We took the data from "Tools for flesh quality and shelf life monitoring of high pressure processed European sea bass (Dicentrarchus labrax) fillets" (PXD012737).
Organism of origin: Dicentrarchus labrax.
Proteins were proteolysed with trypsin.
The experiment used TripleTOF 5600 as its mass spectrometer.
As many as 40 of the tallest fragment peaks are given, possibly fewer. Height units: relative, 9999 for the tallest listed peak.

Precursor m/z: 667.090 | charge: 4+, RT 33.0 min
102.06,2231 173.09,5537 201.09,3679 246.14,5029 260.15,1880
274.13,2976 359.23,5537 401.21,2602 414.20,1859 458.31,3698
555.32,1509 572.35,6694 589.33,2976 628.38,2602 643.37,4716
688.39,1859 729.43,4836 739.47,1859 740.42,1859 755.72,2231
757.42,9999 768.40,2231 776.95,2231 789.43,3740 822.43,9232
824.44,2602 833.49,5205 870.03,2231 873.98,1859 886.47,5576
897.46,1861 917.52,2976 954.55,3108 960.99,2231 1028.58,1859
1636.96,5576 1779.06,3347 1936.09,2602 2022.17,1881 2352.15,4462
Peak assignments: y5+ = 589.33 | y6+ = 688.39 | y8+ = 917.52 | y16++ = 960.99 | y19+++ = 755.72 | y20+ = 2352.15 | y21+++ = 822.43 | b2+ = 201.09 | y13-NH3++ = 757.42 | a2+ = 173.09 | imm E = 102.06
Match: AELSESKC[+71.0371]SELEEELKTVTNNLK [90%]
Molecular formula: C111H189N29O44S
Theoretical neutral mass: 2664.3164 Da
Protein match: Tropomyosin 1 (tpm1, A0A8C4GV97)
Position in protein: 188-210
Organism: Dicentrarchus labrax
Measured neutral mass: 2664.331 Da
Stretches of unproven order: A1-E2, E5-K7, C8-L15, K16-T17, T19-K23